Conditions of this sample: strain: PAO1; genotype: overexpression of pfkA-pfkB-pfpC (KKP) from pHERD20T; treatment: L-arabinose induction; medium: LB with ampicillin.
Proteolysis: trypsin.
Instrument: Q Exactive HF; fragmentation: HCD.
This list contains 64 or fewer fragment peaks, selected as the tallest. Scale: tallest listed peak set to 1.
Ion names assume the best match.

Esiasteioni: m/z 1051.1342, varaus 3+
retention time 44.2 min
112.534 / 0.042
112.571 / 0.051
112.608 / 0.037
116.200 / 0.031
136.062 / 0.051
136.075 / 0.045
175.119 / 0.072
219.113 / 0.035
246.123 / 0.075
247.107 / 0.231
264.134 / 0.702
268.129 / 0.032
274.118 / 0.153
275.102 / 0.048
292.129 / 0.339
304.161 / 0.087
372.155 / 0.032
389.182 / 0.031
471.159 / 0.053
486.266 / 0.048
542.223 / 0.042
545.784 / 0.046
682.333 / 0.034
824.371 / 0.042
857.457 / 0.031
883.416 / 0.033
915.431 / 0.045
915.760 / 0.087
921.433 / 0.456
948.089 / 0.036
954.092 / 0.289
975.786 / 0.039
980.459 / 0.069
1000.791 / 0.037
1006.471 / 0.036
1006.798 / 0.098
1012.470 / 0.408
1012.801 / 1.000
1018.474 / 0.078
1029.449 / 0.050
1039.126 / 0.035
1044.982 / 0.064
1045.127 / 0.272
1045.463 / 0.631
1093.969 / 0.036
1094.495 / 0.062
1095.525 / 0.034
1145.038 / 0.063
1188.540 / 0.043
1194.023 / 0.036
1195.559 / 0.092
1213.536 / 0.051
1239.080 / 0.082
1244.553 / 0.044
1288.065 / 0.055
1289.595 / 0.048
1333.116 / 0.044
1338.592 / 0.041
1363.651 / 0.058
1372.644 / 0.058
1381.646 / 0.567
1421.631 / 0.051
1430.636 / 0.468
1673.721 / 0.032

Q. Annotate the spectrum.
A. 175.119 = y1 +R, 304.161 = y2 +E, 471.159 = y3 +S[Phospho], 1188.540 = y9, 824.371 = y14(2+), 1029.449 = y18(2+), 1093.969 = y19(2+) +E, 1194.023 = y21(2+) +TV, 1244.553 = y22(2+) +T, 1288.065 = y23(2+) +S, 1338.592 = y24(2+) +T, 1430.636 = y26(2+) +PS, 954.092 = y26(3+), 292.129 = b2 +QY, 389.182 = b3 +P, 1094.495 = b10, 486.266 = y4-H3PO4, 545.784 = y9-H3PO4(2+), 1363.651 = y12-H3PO4, 682.333 = y12-H3PO4(2+), 883.416 = y16-H3PO4(2+), 980.459 = y18-H3PO4(2+), 1044.982 = y19-H3PO4(2+), 1145.038 = y21-H3PO4(2+), 1195.559 = y22-H3PO4(2+), 1239.080 = y23-H3PO4(2+), 1289.595 = y24-H3PO4(2+), 1333.116 = y25-H3PO4(2+), 1381.646 = y26-H3PO4(2+), 1421.631 = y26-H2O(2+), 274.118 = b2-H2O, 275.102 = b2-NH3, 372.155 = b3-NH3, 1673.721 = b16-NH3, 264.134 = a2, 1018.474 = p-H3PO4(3+), 1045.127 = p-H2O(3+), 1045.463 = p-NH3(3+), 136.075 = imm. Y

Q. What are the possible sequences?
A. QYPSTSTTVEGHTDSVGTDAYNQKLS[Phospho]ER
Chance of being right: 0.99